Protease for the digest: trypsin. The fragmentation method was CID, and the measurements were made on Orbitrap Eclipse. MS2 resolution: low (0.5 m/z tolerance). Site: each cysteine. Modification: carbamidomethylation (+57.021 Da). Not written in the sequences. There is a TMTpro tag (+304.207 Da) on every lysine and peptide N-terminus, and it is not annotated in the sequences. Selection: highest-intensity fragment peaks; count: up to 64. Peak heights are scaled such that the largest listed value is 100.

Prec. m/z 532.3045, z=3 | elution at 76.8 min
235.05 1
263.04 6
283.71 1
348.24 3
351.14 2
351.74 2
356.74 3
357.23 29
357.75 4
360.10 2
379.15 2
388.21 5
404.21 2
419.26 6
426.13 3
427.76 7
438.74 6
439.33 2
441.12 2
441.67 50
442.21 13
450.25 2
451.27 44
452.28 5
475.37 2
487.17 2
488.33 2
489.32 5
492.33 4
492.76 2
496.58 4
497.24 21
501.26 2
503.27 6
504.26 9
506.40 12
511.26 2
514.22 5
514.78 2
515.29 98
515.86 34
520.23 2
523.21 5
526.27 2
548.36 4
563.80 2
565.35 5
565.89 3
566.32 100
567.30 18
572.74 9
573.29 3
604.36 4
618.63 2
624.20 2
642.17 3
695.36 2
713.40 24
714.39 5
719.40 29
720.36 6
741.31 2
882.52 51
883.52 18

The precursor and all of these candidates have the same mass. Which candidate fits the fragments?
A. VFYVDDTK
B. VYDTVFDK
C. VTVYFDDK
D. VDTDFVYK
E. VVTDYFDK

Choice E, VVTDYFDK. b and y ions matched in the spectrum: 5 for A, 9 for B, 6 for C, 6 for D and 12 for E.

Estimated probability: 0.99
Matched peaks:
- y3 2+, 357.23
- b1, 404.21
- y4 2+, 438.74
- b5 2+, 441.67
- y1, 451.27
- y1 M+1, 452.28
- b2, 503.27
- b6-H2O 2+, 506.40
- b6 2+, 515.29
- y2-H2O, 548.36
- y2, 566.32
- y2 M+1, 567.30
- b7 2+, 572.74
- b3, 604.36
- y3-H2O, 695.36
- y3, 713.40
- y3 M+1, 714.39
- b4, 719.40
- b4 M+1, 720.36
- b5, 882.52
- b5 M+1, 883.52